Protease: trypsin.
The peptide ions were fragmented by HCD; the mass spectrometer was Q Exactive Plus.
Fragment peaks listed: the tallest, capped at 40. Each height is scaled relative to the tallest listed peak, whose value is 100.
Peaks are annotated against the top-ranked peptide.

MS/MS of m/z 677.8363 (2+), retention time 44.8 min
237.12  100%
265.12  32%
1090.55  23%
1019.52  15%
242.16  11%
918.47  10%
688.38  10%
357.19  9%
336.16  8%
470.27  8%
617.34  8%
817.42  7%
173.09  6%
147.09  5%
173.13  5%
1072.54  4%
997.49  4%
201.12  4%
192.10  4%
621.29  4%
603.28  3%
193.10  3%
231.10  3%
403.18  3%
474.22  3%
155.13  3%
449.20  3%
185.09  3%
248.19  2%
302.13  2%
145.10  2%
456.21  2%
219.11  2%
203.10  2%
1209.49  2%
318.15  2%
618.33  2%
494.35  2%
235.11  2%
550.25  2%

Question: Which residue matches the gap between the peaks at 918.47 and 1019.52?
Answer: Between the peaks lies a gap of 101.05, matching threonine (T), for which the residue mass is 101.05.

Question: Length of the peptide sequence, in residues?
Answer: Residue count: 12.

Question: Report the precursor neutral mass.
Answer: It is 1353.658 Da, since (m/z − 1.00728) × 2 gives that value.

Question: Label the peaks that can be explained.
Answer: 155.13 is y1 +K(+8), 242.16 is y2 +S, 357.19 is y3 +D, 470.27 is y4 +I, 617.34 is y5 +F, 688.38 is y6 +A, 817.42 is y7 +E, 918.47 is y8 +T, 1019.52 is y9 +T, 1090.55 is y10 +A, 265.12 is b2 +TY, 336.16 is b3 +A, 1072.54 is y10-H2O, 318.15 is b3-H2O, 237.12 is a2, 145.10 is int. AT-CO, 173.09 is int. AT, 185.09 is int. TT-H2O, 203.10 is int. TT, 219.11 is int. AF, 231.10 is int. TE, 235.11 is int. YA, 302.13 is int. TEA, 403.18 is int. ATTE, 449.20 is int. TEAF

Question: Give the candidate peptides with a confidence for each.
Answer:
  TYATTEAFIDSK(+8) [0.99]

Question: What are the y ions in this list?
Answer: y1, y2, y3, y4, y5, y6, y7, y8, y9 and y10.

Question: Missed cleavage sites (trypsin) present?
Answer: None.

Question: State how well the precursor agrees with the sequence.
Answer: The calculated m/z equals 677.8345; accordingly, the error equals +2.7 ppm.

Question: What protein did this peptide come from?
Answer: Synapsin-3 (SYN3, O14994), residues 279 to 290.